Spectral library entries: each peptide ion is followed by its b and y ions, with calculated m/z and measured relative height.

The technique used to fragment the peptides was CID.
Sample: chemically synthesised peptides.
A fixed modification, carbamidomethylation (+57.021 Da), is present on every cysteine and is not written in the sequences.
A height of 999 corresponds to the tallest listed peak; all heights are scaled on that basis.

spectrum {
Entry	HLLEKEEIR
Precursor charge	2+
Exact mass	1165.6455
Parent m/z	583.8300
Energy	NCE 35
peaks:
175.119  23 [y1]
247.142  1 [b4^2]
251.150  390 [b2]
288.203  287 [y2]
311.190  1 [b5^2]
337.695  3 [y5^2]
364.234  44 [b3]
375.711  1 [b6^2]
402.217  8 [y6^2]
417.246  59 [y3]
458.759  20 [y7^2]
493.277  89 [b4]
496.774  4 [b8^2]
515.301  279 [y8^2]
546.288  93 [y4]
621.372  35 [b5]
674.383  192 [y5]
750.414  19 [b6]
803.426  286 [y6]
879.457  284 [b7]
916.510  999 [y7]
992.541  39 [b8]
1029.594  136 [y8]
}

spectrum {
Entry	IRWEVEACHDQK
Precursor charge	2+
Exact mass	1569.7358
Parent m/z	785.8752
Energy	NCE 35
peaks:
270.192  45 [b2]
275.171  132 [y2]
390.198  70 [y3]
407.216  10 [b6^2]
442.735  5 [b7^2]
444.187  12 [y7^2]
456.272  25 [b3]
522.750  16 [b8^2]
527.257  100 [y4]
558.243  22 [y9^2]
585.314  198 [b4]
591.280  59 [b9^2]
648.793  599 [b10^2]
651.283  23 [y10^2]
684.383  148 [b5]
687.288  120 [y5]
712.822  999 [b11^2]
729.333  37 [y11^2]
758.325  296 [y6]
813.425  335 [b6]
884.462  182 [b7]
887.368  90 [y7]
986.436  105 [y8]
1044.493  200 [b8]
1115.479  20 [y9]
1181.552  201 [b9]
1296.579  895 [b10]
1301.558  102 [y10]
1424.638  14 [b11]
}

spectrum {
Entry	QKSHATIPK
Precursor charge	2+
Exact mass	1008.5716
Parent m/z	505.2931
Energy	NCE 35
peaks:
147.113  6 [y1]
241.130  3 [b4^2]
244.166  8 [y2]
257.161  5 [b2]
265.171  2 [y5^2]
327.172  9 [b6^2]
344.193  3 [b3]
357.250  4 [y3]
377.216  9 [y7^2]
383.714  5 [b7^2]
432.240  49 [b8^2]
441.264  151 [y8^2]
458.297  2 [y4]
481.252  10 [b4]
529.334  3 [y5]
552.289  5 [b5]
653.337  10 [b6]
666.393  4 [y6]
753.425  1 [y7]
766.421  2 [b7]
863.473  24 [b8]
881.520  999 [y8]
}

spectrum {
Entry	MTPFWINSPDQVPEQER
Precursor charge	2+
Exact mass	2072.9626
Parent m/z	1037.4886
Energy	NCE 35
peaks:
432.220  52 [y3]
477.217  33 [b4]
561.263  26 [y4]
649.802  4 [y11^2]
658.315  999 [y5]
663.296  61 [b5]
706.344  49 [y12^2]
757.384  93 [y6]
776.380  190 [b6]
799.384  91 [y13^2]
885.442  54 [y7]
890.423  86 [b7]
921.444  886 [y15^2]
971.968  72 [y16^2]
977.455  120 [b8]
1000.469  72 [y8]
1097.522  283 [y9]
1184.554  237 [y10]
1189.535  55 [b10]
1298.597  207 [y11]
1317.593  45 [b11]
1411.681  172 [y12]
1416.662  395 [b12]
1513.714  14 [b13]
1597.760  54 [y13]
1642.757  4 [b14]
1744.829  5 [y14]
1770.816  27 [b15]
1841.882  6 [y15]
1899.858  29 [b16]
1942.929  3 [y16]
}

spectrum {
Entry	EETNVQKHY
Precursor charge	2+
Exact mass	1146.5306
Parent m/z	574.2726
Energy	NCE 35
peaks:
182.081  68 [y1]
259.092  66 [b2]
319.140  460 [y2]
360.140  27 [b3]
394.706  166 [y6^2]
415.206  6 [b7^2]
445.230  999 [y7^2]
447.235  143 [y3]
474.183  185 [b4]
483.736  862 [b8^2]
509.751  388 [y8^2]
674.362  205 [y5]
701.310  30 [b6]
788.405  162 [y6]
829.405  56 [b7]
889.453  200 [y7]
966.464  29 [b8]
1018.495  5 [y8]
}

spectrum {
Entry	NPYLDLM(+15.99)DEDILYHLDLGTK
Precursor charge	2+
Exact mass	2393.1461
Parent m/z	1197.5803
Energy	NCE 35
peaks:
375.166  67 [b3]
418.266  261 [y4]
488.250  79 [b4]
533.293  222 [y5]
586.837  19 [y10^2]
603.277  210 [b5]
644.351  41 [y11^2]
646.377  179 [y6]
716.361  156 [b6]
766.386  34 [y13^2]
783.436  714 [y7]
863.397  120 [b7]
896.445  142 [y15^2]
946.499  944 [y8]
953.959  193 [y16^2]
978.424  263 [b8]
988.951  85 [b16^2]
1010.501  615 [y17^2]
1045.493  72 [b17^2]
1059.583  999 [y9]
1074.004  111 [b18^2]
1092.032  877 [y18^2]
1107.466  210 [b9]
1124.528  196 [b19^2]
1140.559  647 [y19^2]
1172.667  524 [y10]
1222.493  206 [b10]
1287.694  270 [y11]
1335.577  250 [b11]
1416.737  517 [y12]
1448.661  172 [b12]
1531.764  355 [y13]
1611.725  114 [b13]
1678.799  349 [y14]
1748.784  175 [b14]
1791.883  265 [y15]
1861.868  114 [b15]
1906.910  357 [y16]
1976.895  265 [b16]
}

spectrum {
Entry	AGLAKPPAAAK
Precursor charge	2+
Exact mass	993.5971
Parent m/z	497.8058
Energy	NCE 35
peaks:
147.113  14 [y1]
218.150  23 [y2]
242.150  154 [b3]
277.668  5 [y6^2]
289.187  15 [y3]
313.187  170 [b4]
318.197  1 [b7^2]
341.716  28 [y7^2]
353.716  3 [b8^2]
360.224  9 [y4]
377.235  54 [y8^2]
389.235  11 [b9^2]
424.753  6 [b10^2]
433.777  108 [y9^2]
441.282  34 [b5]
457.277  24 [y5]
462.287  135 [y10^2]
538.335  9 [b6]
554.330  999 [y6]
635.388  3 [b7]
682.425  242 [y7]
706.425  28 [b8]
753.462  157 [y8]
777.462  95 [b9]
848.499  167 [b10]
866.546  34 [y9]
923.567  2 [y10]
}

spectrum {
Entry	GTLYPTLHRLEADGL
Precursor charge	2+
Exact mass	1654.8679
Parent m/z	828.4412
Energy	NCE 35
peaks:
272.160  17 [b3]
304.150  8 [y3]
375.187  16 [y4]
387.211  9 [y7^2]
435.224  35 [b4]
442.237  4 [b8^2]
504.230  23 [y5]
512.283  16 [y9^2]
520.288  13 [b9^2]
562.807  15 [y10^2]
576.830  19 [b10^2]
611.333  514 [y11^2]
617.314  24 [y6]
633.324  19 [b6]
641.351  217 [b11^2]
676.870  156 [b12^2]
692.865  366 [y12^2]
734.383  816 [b13^2]
746.408  46 [b7]
749.407  93 [y13^2]
762.894  144 [b14^2]
773.415  153 [y7]
799.930  34 [y14^2]
883.467  81 [b8]
910.474  267 [y8]
1023.558  71 [y9]
1039.568  53 [b9]
1124.606  79 [y10]
1152.652  61 [b10]
1221.659  999 [y11]
1281.695  47 [b11]
1352.732  3 [b12]
1384.722  46 [y12]
1467.759  1 [b13]
1497.806  6 [y13]
1524.781  1 [b14]
}